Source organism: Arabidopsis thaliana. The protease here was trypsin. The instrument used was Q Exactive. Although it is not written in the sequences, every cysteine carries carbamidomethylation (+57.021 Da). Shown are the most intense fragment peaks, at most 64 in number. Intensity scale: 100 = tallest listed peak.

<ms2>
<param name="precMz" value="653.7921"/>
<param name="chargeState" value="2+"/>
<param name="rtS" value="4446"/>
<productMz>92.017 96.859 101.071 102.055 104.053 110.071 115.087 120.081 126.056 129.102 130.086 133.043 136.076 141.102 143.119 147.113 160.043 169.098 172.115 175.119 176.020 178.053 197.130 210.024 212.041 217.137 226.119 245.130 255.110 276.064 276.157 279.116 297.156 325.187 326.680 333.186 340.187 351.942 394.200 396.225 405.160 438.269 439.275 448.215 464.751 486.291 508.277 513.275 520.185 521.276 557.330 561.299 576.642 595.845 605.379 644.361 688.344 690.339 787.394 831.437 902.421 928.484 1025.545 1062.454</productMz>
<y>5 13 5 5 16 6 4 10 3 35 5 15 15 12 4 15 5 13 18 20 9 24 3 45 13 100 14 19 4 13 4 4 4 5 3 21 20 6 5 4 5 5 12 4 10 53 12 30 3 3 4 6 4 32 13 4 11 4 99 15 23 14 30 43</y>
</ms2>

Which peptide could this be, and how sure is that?
MICDPELDGTR, probability 0.99

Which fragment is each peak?
imm. E 102.055
imm. M 104.053
imm. C(cam) 133.043
y1 175.119
a2 217.137
b2 245.130
y3 333.186
internal PEL 340.187
y7++ 394.200
b3 405.160
y4 448.215
b4 520.185
y5 561.299
y6 690.339
y7 787.394
y8 902.421
y9 1062.454

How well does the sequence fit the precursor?
Referenced to the computed m/z of 653.7919, the error is +0.2 ppm.

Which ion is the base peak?
The ion observed at m/z 217.137 is a2. It represents the first 2 residues (MI), charge 1+, minus CO.

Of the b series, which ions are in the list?
b2, b3 and b4.